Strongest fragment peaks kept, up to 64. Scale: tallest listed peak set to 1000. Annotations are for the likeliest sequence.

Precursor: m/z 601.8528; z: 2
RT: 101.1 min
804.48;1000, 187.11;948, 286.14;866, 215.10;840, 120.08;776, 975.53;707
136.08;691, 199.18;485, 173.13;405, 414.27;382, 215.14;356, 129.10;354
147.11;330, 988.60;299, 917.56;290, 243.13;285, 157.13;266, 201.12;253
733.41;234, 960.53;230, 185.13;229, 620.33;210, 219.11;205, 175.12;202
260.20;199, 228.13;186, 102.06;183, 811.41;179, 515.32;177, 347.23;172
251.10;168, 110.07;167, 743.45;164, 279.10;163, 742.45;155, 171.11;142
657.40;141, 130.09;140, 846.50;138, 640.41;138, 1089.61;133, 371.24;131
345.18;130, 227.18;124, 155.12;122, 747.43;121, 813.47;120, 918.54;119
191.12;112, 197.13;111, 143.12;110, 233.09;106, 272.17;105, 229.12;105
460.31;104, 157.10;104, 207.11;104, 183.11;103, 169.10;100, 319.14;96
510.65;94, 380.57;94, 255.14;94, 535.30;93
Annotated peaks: {"147.11": "y1", "260.20": "y2", "347.23": "y3", "460.31": "y4", "804.48": "y8", "917.56": "y9", "988.60": "y10", "215.10": "b2", "286.14": "b3", "129.10": "y1-18", "130.09": "y1-17", "187.11": "a2", "345.18": "internal-LGSS"}
Best hit: DVALGSSIISIK
Conf.: near certain
Theoretical neutral mass: 1201.6918 Da
Error: -0.6 ppm
Explained intensity: 35%
Cleavages seen: 7 of 11
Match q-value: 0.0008
Residues the ladder does not order: D1-V2, G5-I8

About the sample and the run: Enzyme used for proteolysis: trypsin. Peptide fragmentation: HCD.